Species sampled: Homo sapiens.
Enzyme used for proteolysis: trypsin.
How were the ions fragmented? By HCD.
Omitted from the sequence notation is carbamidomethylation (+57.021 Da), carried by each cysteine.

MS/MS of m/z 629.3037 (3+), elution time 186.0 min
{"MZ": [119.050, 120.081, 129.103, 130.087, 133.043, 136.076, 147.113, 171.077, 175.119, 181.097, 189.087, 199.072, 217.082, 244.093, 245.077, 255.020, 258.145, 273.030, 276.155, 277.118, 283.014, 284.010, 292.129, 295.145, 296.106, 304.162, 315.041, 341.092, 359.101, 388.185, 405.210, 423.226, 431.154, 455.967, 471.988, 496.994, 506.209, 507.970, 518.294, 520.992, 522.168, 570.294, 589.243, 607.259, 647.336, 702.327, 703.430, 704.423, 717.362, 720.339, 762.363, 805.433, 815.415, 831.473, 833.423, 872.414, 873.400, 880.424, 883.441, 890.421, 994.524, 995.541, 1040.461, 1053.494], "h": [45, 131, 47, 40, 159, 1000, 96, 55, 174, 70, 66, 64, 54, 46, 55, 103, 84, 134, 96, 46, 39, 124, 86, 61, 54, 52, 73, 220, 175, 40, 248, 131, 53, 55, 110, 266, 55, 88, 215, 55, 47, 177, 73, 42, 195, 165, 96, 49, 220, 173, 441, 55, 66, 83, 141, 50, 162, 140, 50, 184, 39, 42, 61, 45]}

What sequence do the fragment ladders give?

The precursor, m/z 629.3037 with charge state 3+, has neutral mass 1884.889 Da.

y-ion ladder, read starting at the C-terminus, from H2O plus a proton (19.018):
y1 175.119: +156.101 = R
y2 304.162: +129.043 = E
y3 405.210: +101.048 = T
y4 518.294: +113.084 = L/I
y5 647.336: +129.042 = E
y6 762.363: +115.027 = D
y7 890.421: +128.058 = Q
y8 1053.494: +163.073 = Y
From the last y ion to the whole peptide (MH+): 832.40 = an unassigned stretch

From the N-terminus, the b series, with one proton (1.007) as its origin:
b? 720.339: +719.332 = an unassigned stretch
b? 833.423: +113.084 = L/I

Combined: {719.332}LYQDELTER. These steps give only the mass of each gap. Leu and Ile weigh the same, so both are written L.

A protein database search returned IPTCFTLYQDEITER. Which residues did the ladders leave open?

- IPTC(cam)FT: calculated 719.331, observed 719.332
Calculated mass 1884.893 Da; observed 1884.889 Da.

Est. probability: 99%
Fragment ions:
| m/z | ion |
|---|---|
| 120.081 | F immonium |
| 133.043 | C(cam) immonium |
| 136.076 | Y immonium |
| 175.119 | y1 |
| 217.082 | int DE-CO |
| 244.093 | int QD |
| 245.077 | int DE |
| 292.129 | int YQ |
| 304.162 | y2 |
| 388.185 | y3-NH3 |
| 405.210 | y3 |
| 506.209 | int PTCF |
| 518.294 | y4 |
| 607.259 | int PTCFT |
| 647.336 | y5 |
| 702.327 | b6-H2O |
| 720.339 | b6 |
| 762.363 | y6 |
| 805.433 | a7 |
| 815.415 | b7-H2O |
| 833.423 | b7 |
| 872.414 | y7-H2O |
| 873.400 | y7-NH3 |
| 890.421 | y7 |
| 1053.494 | y8 |